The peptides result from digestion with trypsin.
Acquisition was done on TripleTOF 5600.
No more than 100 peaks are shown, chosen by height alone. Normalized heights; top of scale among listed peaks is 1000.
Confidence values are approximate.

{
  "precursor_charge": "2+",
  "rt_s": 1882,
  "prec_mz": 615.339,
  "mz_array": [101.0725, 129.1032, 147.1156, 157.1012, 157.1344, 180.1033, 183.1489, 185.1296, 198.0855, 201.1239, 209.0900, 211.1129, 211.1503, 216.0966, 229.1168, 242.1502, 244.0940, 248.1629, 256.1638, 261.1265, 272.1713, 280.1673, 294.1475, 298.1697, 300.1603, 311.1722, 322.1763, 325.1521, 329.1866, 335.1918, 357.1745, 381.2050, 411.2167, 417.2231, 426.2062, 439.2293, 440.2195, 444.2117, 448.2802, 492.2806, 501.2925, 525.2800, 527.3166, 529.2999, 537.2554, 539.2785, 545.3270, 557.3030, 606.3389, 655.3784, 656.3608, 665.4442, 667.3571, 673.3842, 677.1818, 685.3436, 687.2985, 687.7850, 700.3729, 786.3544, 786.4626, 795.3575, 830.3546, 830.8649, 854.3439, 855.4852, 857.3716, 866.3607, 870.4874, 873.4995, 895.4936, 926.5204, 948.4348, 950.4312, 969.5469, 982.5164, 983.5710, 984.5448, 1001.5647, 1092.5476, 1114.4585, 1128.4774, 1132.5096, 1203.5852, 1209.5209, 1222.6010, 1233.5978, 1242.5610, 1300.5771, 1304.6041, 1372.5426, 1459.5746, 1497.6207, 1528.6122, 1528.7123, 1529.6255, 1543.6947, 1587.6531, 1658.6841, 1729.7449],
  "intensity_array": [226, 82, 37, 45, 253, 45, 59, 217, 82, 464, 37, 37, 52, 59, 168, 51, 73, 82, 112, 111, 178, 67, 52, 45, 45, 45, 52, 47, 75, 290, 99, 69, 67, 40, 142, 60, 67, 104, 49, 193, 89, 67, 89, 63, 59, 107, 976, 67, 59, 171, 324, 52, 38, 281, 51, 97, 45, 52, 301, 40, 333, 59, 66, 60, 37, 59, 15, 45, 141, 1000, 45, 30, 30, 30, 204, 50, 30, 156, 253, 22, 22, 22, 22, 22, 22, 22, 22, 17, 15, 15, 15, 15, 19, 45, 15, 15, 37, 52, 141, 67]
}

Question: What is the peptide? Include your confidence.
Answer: {"DLQSLQPLSTK": "firm"}

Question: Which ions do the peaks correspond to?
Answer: 873.4995 [y8] | 545.3270 [y5] | 201.1239 [a2] | 786.4626 [y7] | 656.3608 [y6-NH3] | 335.1918 [y3] | 673.3842 [y6] | 1001.5647 [y9] | 492.2806 [y9-H2O 2+] | 655.3784 [y6-H2O] | 229.1168 [b2] | 984.5448 [y9-NH3] | 426.2062 [b4-H2O] | 539.2785 [b5-H2O] | 444.2117 [b4] | 357.1745 [b3] | 685.3436 [b6] | 501.2925 [y9 2+] | 527.3166 [y5-H2O] | 248.1629 [y2] | 129.1032 [y1-H2O] | 198.0855 [internal QS-H2O] | 329.1866 [a3] | 557.3030 [b5] | 529.2999 [a5] | 216.0966 [internal QS] | 606.3389 [prec-H2O 2+] | 855.4852 [y8-H2O] | 242.1502 [internal LQ] | 982.5164 [b9] | 448.2802 [y4] | 895.4936 [b8] | 147.1156 [y1] | 983.5710 [y9-H2O]

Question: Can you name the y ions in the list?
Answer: y1, y2, y3, y4, y5, y6, y7, y8 and y9.

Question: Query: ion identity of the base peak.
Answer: That's y8 at m/z 873.4995, in other words the last 8 residues (SLQPLSTK), charge 1+.